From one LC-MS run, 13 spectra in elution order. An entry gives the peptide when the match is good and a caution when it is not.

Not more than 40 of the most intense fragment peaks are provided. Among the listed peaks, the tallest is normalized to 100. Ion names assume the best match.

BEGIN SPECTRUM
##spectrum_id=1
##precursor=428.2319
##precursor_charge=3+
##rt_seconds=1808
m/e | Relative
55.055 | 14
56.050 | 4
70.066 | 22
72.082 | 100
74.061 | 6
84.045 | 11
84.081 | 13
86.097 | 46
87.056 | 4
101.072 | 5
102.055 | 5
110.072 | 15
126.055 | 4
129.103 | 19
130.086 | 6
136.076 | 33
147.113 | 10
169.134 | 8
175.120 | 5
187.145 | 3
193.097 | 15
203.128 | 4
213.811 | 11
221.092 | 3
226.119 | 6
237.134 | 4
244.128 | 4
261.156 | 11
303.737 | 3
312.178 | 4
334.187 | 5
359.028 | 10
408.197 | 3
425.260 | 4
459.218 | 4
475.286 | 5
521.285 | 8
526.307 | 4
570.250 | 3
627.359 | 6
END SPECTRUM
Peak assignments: 147.113 = y1 +K, 74.061 = y1^2, 261.156 = y2 +N, 475.286 = y4 +TI, 129.103 = y1-18, 130.086 = y1-17, 244.128 = y2-17, 169.134 = a2, 237.134 = VH internal, 334.187 = PVH internal, 70.066 = immonium P, 72.082 = immonium V, 84.045 = immonium E-18, 84.081 = immonium K-17, 86.097 = immonium L/I, 87.056 = immonium N, 102.055 = immonium E, 110.072 = immonium H
Sequence: VPVHM[+15.9949]VETINK (0.90)
Modifications: oxidation on M5
Calculated monoisotopic mass: 1281.6751 Da
Error: -1.0 ppm
Matched intensity: 65%

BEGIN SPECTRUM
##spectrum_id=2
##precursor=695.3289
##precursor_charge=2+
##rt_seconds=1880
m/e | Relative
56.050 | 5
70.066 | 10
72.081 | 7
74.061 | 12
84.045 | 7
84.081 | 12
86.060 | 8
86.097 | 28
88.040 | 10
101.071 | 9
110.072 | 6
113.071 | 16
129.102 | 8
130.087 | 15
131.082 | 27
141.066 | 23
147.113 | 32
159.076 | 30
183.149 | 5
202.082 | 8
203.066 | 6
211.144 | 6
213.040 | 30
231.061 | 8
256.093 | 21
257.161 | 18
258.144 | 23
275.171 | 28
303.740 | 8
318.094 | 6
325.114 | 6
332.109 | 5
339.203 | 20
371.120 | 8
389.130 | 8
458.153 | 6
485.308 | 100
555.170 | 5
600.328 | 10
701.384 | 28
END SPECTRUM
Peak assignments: 147.113 = y1 +K, 275.171 = y2 +Q, 485.308 = y4 +PI, 701.384 = y6 +TD, 159.076 = b2 +GT, 389.130 = b4 +DD, 129.102 = y1-18, 130.087 = y1-17, 257.161 = y2-18, 258.144 = y2-17, 141.066 = b2-18, 256.093 = b3-18, 371.120 = b4-18, 458.153 = b5-18, 131.082 = a2, 183.149 = PI-28 internal, 202.082 = SN internal, 203.066 = DS internal, 211.144 = PI internal, 231.061 = DD internal, 318.094 = DDS internal, 332.109 = TDD internal, 339.203 = PIQ internal, 70.066 = immonium P, 72.081 = immonium V, 74.061 = immonium T, 84.045 = immonium Q-17, 84.081 = immonium K-17, 86.097 = immonium L/I, 88.040 = immonium D, 101.071 = immonium Q
Sequence: GTDDSNVTDPIQK (0.99)
Modifications: none
Calculated monoisotopic mass: 1388.6420 Da
Error: +0.9 ppm
Matched intensity: 85%

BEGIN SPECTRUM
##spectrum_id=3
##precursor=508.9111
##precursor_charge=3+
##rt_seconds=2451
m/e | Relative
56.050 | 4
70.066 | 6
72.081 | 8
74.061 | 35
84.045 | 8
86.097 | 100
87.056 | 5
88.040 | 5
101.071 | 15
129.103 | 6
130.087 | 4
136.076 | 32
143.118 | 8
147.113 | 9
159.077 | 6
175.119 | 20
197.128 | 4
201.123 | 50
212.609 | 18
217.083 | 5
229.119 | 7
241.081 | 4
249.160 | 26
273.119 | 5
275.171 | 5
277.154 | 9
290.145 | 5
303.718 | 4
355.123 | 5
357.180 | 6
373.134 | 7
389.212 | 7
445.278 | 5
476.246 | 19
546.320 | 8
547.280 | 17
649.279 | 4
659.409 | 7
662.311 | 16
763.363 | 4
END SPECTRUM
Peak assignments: 175.119 = y1 +R, 290.145 = y2 +D, 389.212 = y3 +V, 476.246 = y4 +S, 547.280 = y5 +A, 662.311 = y6 +D, 763.363 = y7 +T, 277.154 = b2 +YI, 649.279 = b5 +EEN, 273.119 = y2-17, 249.160 = a2, 159.077 = AS internal, 217.083 = TD internal, 355.123 = EEN-18 internal, 373.134 = EEN internal, 72.081 = immonium V, 74.061 = immonium T, 84.045 = immonium E-18, 86.097 = immonium L/I, 87.056 = immonium N, 88.040 = immonium D, 136.076 = immonium Y
Sequence: YIEENLTDASVDR (0.99)
Modifications: none
Calculated monoisotopic mass: 1523.7104 Da
Error: +0.7 ppm
Matched intensity: 67%

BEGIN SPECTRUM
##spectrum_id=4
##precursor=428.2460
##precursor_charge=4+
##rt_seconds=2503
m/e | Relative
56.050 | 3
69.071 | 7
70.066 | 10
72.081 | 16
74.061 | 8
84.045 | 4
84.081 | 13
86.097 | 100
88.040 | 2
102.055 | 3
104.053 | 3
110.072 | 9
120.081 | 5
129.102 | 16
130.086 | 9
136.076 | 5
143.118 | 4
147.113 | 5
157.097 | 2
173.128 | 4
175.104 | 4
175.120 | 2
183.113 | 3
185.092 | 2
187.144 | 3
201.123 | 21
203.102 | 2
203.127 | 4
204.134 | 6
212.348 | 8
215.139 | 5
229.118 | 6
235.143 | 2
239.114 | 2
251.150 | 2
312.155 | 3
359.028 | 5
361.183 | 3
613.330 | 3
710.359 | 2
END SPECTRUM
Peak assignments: 147.113 = y1 +K, 74.061 = y1^2, 204.134 = y2 +G, 229.118 = b2 +ID, 129.102 = y1-18, 130.086 = y1-17, 201.123 = a2, 187.144 = LT-28 internal, 215.139 = LT internal, 239.114 = HT internal, 251.150 = LH internal, 70.066 = immonium P, 72.081 = immonium V, 84.081 = immonium K-17, 86.097 = immonium L/I, 88.040 = immonium D, 104.053 = immonium M, 110.072 = immonium H
Sequence: IDLTLHTAKPGM[+15.9949]VIGK (0.60)

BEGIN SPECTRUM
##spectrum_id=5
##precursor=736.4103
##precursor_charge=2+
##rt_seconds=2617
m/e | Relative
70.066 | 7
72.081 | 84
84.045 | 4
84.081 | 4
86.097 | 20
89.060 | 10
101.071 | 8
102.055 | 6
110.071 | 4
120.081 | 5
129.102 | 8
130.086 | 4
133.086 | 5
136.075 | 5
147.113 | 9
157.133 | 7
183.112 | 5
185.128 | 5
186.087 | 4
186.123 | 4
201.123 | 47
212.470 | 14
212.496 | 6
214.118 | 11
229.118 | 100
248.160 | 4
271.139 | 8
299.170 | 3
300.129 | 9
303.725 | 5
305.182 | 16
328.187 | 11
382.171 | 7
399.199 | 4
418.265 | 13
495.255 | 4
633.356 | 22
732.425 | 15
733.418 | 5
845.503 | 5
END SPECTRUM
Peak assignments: 147.113 = y1 +K, 248.160 = y2 +T, 305.182 = y3 +G, 418.265 = y4 +L, 633.356 = y6 +SQ, 732.425 = y7 +V, 845.503 = y8 +I, 229.118 = b2 +VE, 328.187 = b3 +V, 129.102 = y1-18, 130.086 = y1-17, 201.123 = a2, 186.087 = GQ internal, 186.123 = VN-28 internal, 214.118 = VN internal, 271.139 = VNG internal, 299.170 = GQI internal, 300.129 = NGQ internal, 399.199 = VNGQ internal, 72.081 = immonium V, 84.045 = immonium E-18, 84.081 = immonium K-17, 86.097 = immonium L/I, 101.071 = immonium Q, 102.055 = immonium E
Sequence: VEVNGQIVSQLGTK (0.99)
Modifications: none
Calculated monoisotopic mass: 1470.8042 Da
Error: +1.2 ppm
Matched intensity: 82%

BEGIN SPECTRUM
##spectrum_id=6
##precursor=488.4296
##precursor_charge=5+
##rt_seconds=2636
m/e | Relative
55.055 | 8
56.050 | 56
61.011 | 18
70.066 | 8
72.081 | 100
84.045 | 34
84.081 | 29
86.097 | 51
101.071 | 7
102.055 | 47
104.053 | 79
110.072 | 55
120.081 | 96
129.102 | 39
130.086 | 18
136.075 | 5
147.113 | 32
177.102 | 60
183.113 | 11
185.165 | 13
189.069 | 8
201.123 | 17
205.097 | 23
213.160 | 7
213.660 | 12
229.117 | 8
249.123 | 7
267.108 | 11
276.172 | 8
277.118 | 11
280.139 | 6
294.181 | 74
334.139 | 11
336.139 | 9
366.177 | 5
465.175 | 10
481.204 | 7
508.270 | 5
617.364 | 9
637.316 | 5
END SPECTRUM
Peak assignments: 147.113 = y1 +K, 294.181 = y2 +F, 508.270 = y4 +VD, 637.316 = y5 +E, 189.069 = b2 +MG, 336.139 = b3 +F, 465.175 = b4 +E, 129.102 = y1-18, 130.086 = y1-17, 276.172 = y2-18, 177.102 = GF-28 internal, 201.123 = EV-28 internal, 205.097 = GF internal, 229.117 = EV internal, 249.123 = FE-28 internal, 267.108 = HE internal, 277.118 = FE internal, 280.139 = AAH internal, 334.139 = GFE internal, 366.177 = HEV internal, 481.204 = HEVD internal, 72.081 = immonium V, 84.045 = immonium E-18, 84.081 = immonium K-17, 101.071 = immonium Q, 102.055 = immonium E, 104.053 = immonium M, 110.072 = immonium H, 120.081 = immonium F
Sequence: MGFEVEAAHHEVAAGQHEVDFK (0.90)
Modifications: none
Calculated monoisotopic mass: 2437.1121 Da
Error: -0.2 ppm
Matched intensity: 81%

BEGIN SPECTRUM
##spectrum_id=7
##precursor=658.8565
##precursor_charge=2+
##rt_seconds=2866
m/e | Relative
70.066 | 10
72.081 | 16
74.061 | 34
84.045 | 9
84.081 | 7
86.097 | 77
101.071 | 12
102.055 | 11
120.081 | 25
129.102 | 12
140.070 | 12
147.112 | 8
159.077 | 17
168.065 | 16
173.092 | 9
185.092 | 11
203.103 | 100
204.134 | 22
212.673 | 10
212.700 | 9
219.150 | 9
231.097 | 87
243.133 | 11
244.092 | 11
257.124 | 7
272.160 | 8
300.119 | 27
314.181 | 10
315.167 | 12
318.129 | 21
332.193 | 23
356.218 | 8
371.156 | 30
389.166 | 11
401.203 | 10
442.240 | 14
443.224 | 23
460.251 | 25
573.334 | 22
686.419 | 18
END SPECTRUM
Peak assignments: 147.112 = y1 +K, 204.134 = y2 +G, 332.193 = y3 +Q, 460.251 = y4 +Q, 573.334 = y5 +I, 686.419 = y6 +L, 231.097 = b2 +TE, 318.129 = b3 +S, 389.166 = b4 +A, 129.102 = y1-18, 314.181 = y3-18, 315.167 = y3-17, 442.240 = y4-18, 443.224 = y4-17, 300.119 = b3-18, 371.156 = b4-18, 74.061 = a1, 203.103 = a2, 159.077 = SA internal, 243.133 = LE internal, 257.124 = QQ internal, 272.160 = SAL internal, 356.218 = LEL internal, 401.203 = ESAL internal, 84.045 = immonium E-18, 84.081 = immonium K-17, 86.097 = immonium L/I, 101.071 = immonium Q, 102.055 = immonium E
Sequence: TESALELIQQGK (0.99)
Modifications: none
Calculated monoisotopic mass: 1315.6983 Da
Error: +0.1 ppm
Matched intensity: 83%

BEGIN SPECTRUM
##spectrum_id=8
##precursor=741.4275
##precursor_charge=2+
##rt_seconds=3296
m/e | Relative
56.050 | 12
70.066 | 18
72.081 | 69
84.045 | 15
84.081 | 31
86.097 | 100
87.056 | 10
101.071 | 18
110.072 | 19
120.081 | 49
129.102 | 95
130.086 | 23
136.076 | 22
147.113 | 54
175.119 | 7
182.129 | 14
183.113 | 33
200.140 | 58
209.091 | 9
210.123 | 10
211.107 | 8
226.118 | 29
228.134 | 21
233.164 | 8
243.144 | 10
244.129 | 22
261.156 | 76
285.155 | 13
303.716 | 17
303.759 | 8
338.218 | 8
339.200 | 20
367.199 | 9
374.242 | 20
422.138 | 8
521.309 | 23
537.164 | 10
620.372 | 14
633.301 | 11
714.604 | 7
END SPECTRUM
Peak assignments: 147.113 = y1 +K, 261.156 = y2 +N, 374.242 = y3 +L, 521.309 = y4 +F, 620.372 = y5 +V, 228.134 = b2 +QV, 285.155 = b3 +G, 129.102 = y1-18, 130.086 = y1-17, 243.144 = y2-18, 244.129 = y2-17, 210.123 = b2-18, 211.107 = b2-17, 367.199 = b4-17, 633.301 = b6-17, 101.071 = a1, 200.140 = a2, 72.081 = immonium V, 84.045 = immonium E-18, 84.081 = immonium K-17, 86.097 = immonium L/I, 87.056 = immonium N, 110.072 = immonium H, 120.081 = immonium F
Sequence: QVGVEHLVVFLNK (0.99)
Modifications: none
Calculated monoisotopic mass: 1480.8402 Da
Error: +0.2 ppm
Matched intensity: 77%

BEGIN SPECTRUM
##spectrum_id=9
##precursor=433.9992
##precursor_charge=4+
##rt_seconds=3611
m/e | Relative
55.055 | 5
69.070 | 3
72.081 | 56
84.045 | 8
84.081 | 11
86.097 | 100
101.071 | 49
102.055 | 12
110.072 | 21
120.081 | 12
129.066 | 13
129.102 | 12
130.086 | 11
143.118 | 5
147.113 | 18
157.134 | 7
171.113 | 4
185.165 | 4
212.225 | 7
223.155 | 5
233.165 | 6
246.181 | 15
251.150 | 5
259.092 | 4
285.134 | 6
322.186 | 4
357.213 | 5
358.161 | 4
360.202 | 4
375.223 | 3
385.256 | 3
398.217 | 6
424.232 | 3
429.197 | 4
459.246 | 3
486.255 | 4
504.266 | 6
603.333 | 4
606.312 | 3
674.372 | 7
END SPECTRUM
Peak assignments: 147.113 = y1 +K, 246.181 = y2 +V, 375.223 = y3 +E, 504.266 = y4 +E, 603.333 = y5 +V, 674.372 = y6 +A, 129.066 = b2 +GA, 424.232 = b8^2, 129.102 = y1-18, 130.086 = y1-17, 357.213 = y3-18, 486.255 = y4-18, 101.071 = a2, 143.118 = VA-28 internal, 171.113 = VA internal, 223.155 = HI-28 internal, 251.150 = HI internal, 259.092 = EE internal, 285.134 = FH internal, 322.186 = HIA internal, 358.161 = VEE internal, 398.217 = IFH internal, 429.197 = AVEE internal, 459.246 = HIAH internal, 72.081 = immonium V, 84.045 = immonium E-18, 84.081 = immonium K-17, 86.097 = immonium L/I, 102.055 = immonium E, 110.072 = immonium H, 120.081 = immonium F
Sequence: GAIFHIAHLVAVEEVK (0.99)
Modifications: none
Calculated monoisotopic mass: 1731.9672 Da
Error: +0.3 ppm
Matched intensity: 91%

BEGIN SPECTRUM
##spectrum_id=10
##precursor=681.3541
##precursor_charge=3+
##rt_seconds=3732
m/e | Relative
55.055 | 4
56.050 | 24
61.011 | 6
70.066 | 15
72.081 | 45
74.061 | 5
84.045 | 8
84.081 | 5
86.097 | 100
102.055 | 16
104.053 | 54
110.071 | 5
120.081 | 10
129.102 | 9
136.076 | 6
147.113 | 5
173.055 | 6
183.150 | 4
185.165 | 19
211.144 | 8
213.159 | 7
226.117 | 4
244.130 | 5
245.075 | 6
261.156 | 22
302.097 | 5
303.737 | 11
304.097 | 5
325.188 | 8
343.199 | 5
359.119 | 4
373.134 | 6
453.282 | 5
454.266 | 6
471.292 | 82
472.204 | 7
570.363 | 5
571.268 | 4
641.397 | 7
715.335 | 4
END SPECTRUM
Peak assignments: 147.113 = y1 +K, 74.061 = y1^2, 261.156 = y2 +N, 471.292 = y4 +PL, 570.363 = y5 +V, 641.397 = y6 +A, 213.159 = b2 +IV, 571.268 = b5 +NDE, 129.102 = y1-18, 244.130 = y2-17, 453.282 = y4-18, 454.266 = y4-17, 185.165 = a2, 173.055 = GD internal, 183.150 = PL-28 internal, 211.144 = PL internal, 245.075 = DE internal, 302.097 = GDE internal, 304.097 = MGD internal, 325.188 = PLN internal, 359.119 = NDE internal, 373.134 = GDEA internal, 472.204 = NDEL internal, 70.066 = immonium P, 72.081 = immonium V, 84.045 = immonium E-18, 84.081 = immonium K-17, 86.097 = immonium L/I, 102.055 = immonium E, 104.053 = immonium M
Sequence: IVNDELTALMGDEAVPLNK (0.90)
Modifications: none
Calculated monoisotopic mass: 2041.0402 Da
Error: +0.2 ppm
Matched intensity: 86%

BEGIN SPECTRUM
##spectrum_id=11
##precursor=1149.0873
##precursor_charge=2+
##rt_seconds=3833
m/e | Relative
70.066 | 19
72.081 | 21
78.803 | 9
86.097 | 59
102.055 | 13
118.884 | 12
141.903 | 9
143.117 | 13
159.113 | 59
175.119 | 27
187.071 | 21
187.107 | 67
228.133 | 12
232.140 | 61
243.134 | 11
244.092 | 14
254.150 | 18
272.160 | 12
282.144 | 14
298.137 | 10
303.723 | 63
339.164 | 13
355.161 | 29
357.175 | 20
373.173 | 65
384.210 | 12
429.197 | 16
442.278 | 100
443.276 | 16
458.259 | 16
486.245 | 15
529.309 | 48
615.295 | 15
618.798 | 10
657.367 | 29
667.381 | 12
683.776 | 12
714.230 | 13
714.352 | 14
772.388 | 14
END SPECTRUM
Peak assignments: 175.119 = y1 +R, 232.140 = y2 +G, 442.278 = y4 +PI, 529.309 = y5 +S, 657.367 = y6 +Q, 772.388 = y7 +D, 187.107 = b2 +SV, 373.173 = b4 +EG, 615.295 = b6 +IE, 298.137 = b3-18, 355.161 = b4-18, 159.113 = a2, 187.071 = EG internal, 228.133 = NL internal, 243.134 = IE internal, 244.092 = EN internal, 339.164 = IEN-18 internal, 357.175 = IEN internal, 429.197 = EGIE internal, 70.066 = immonium P, 72.081 = immonium V, 86.097 = immonium L/I, 102.055 = immonium E
Sequence: SVEGIENLEQVVDIDQSPIGR (0.90)
Modifications: none
Calculated monoisotopic mass: 2296.1547 Da
Error: +2.3 ppm
Matched intensity: 73%

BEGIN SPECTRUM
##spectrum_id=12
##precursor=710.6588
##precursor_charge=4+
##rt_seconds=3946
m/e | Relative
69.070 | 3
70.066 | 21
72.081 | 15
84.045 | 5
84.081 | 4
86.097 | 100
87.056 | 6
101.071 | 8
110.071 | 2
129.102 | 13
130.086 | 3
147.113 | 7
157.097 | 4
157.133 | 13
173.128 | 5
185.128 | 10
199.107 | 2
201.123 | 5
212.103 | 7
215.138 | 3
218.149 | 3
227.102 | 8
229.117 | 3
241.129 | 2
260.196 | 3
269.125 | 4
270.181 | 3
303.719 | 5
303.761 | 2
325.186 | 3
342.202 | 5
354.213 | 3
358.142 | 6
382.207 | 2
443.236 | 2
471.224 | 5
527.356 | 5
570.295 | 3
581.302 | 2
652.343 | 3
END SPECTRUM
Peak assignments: 147.113 = y1 +K, 260.196 = y2 +L, 527.356 = y5 +PAV, 185.128 = b2 +IA, 652.343 = b6, 581.302 = b11^2, 129.102 = y1-18, 130.086 = y1-17, 157.133 = a2, 199.107 = PE-28 internal, 201.123 = LD-28 internal, 212.103 = PN internal, 227.102 = PE internal, 229.117 = LD internal, 269.125 = GPN internal, 325.186 = PNL internal, 342.202 = LLD internal, 358.142 = PEM internal, 382.207 = GPNL internal, 471.224 = LPEM internal, 570.295 = PEMLV internal, 70.066 = immonium P, 72.081 = immonium V, 84.045 = immonium E-18, 84.081 = immonium K-17, 86.097 = immonium L/I, 87.056 = immonium N, 101.071 = immonium Q, 110.071 = immonium H
Sequence: IATTHQIQGPNLPEMLVLLDKPAVLK (0.60)

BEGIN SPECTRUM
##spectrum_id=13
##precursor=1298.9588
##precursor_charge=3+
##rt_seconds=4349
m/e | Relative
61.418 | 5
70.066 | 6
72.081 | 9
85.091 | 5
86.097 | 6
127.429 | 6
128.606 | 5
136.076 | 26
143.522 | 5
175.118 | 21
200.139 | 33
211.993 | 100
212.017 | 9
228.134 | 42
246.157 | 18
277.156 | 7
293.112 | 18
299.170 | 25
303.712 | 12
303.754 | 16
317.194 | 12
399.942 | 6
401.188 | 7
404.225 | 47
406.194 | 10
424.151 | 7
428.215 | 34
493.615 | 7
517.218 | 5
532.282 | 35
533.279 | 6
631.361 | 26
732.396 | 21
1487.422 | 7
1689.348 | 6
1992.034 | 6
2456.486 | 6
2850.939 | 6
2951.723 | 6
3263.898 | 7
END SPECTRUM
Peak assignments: 175.118 = y1 +R, 246.157 = y2 +A, 317.194 = y3 +A, 404.225 = y4 +S, 532.282 = y5 +Q, 631.361 = y6 +V, 732.396 = y7 +T, 228.134 = b2 +NI, 299.170 = b3 +A, 428.215 = b4 +E, 200.139 = a2, 277.156 = LY internal, 293.112 = YE internal, 401.188 = PTMA internal, 406.194 = ELY internal, 424.151 = YEM internal, 70.066 = immonium P, 72.081 = immonium V, 86.097 = immonium L/I, 136.076 = immonium Y
Sequence: NIAEPTMAYQGTQATSAVELYEMAYASTGLTVQSAAR (0.90)
Modifications: none
Calculated monoisotopic mass: 3893.8452 Da
Error: +2.4 ppm
Matched intensity: 64%

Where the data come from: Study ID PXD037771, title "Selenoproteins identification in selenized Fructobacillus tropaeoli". This one is from Fructobacillus tropaeoli. The study examines how the lactic acid bacterium Fructobacillus tropaeoli CRL 2034 makes selenoproteins. Cells were grown with 0 or 5 ppm selenium, and their cell-free extracts were separated by size-exclusion chromatography with selenium detection by ICP-MS. The main selenium peak was then digested and analysed by shotgun proteomics. Conditions of this sample: strain: CRL 2034; material: cell-free extract; medium: MRSf; time: 24 h growth; extract: size-exclusion chromatography selenium peak fraction, trypsin digest. Peptides were generated by digestion with trypsin. Mass spectrometer: Q Exactive HF. Fragmentation method: HCD.